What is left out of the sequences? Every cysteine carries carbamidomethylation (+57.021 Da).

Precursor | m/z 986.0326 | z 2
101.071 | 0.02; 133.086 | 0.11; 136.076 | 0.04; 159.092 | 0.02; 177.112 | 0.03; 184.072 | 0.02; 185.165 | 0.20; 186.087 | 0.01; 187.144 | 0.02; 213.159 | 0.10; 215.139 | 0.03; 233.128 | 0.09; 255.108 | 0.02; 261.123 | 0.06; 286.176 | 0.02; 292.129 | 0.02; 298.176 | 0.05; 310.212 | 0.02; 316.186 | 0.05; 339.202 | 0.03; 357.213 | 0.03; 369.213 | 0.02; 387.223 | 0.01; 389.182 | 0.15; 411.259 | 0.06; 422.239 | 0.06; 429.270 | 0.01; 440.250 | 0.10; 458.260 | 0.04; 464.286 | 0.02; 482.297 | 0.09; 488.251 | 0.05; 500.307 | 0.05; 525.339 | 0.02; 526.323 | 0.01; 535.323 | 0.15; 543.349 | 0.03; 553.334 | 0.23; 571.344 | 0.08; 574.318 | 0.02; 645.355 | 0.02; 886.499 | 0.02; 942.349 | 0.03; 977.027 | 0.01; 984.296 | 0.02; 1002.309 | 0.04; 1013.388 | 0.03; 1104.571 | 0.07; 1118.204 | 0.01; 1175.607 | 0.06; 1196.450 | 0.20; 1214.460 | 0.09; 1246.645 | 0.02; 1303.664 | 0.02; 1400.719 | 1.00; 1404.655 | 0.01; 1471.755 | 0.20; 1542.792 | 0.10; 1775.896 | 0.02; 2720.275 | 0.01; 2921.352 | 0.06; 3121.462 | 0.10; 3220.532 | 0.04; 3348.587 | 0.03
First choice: TLTIAAPGAASMQLAENALK (99%)
Modified residues: none
Molecular formula: C85H147N23O28S
Calculated mass: 1970.0507 Da
Mass error: -0.0 ppm
Share of listed intensity explained: 52%
Protein: Orange carotenoid-binding protein (slr1963, P74102)
Protein positions: 50-69
Species: Synechocystis sp.
Order not fixed by the main ion series: T1-L2, S11-M12, Q13-L14, E16-K20
Annotation:
101.07	Imm-Q
186.09	internal NA
187.14	a2
215.14	b2
286.18	internal TIA
298.18	b3-H2O
316.19	b3
357.21	internal TIAA
411.26	b4-H2O
429.27	b4
482.30	b5-H2O
500.31	b5
543.35	a6
553.33	b6-H2O
571.34	b6
574.32	y5
645.36	y6
886.50	y8
977.03	parent-H2O^2
1104.57	y10
1175.61	y11
1246.65	y12
1303.66	y13
1400.72	y14
1471.76	y15
1542.79	y16

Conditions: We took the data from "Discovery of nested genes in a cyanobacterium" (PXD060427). The biological material was derived from Synechocystis sp. PCC 6803. The study combined ribosome profiling and deep proteomics to identify nested genes in the cyanobacterium Synechocystis sp. PCC 6803. FLAG-tagged proteins, including nested-gene products and their host-gene products, with sfGFP-FLAG as control, were expressed from a rhamnose-inducible plasmid and subjected to anti-FLAG co-immunoprecipitation in triplicate. The sample: strain: PCC 6803; material: cells; genotype: wild type with plasmid pVZ322S expressing Slr1079-3xFLAG; treatment: bait: Slr1079-3xFLAG; time: 24 h after rhamnose induction; medium: CD medium (high-density cultivation); extract: anti-FLAG co-immunoprecipitation eluate. The proteins had been digested by trypsin. Acquisition instrument: Q Exactive HF. The peak lists were processed by MaxQuant, which moves fragments of known charge to their 1+ m/z.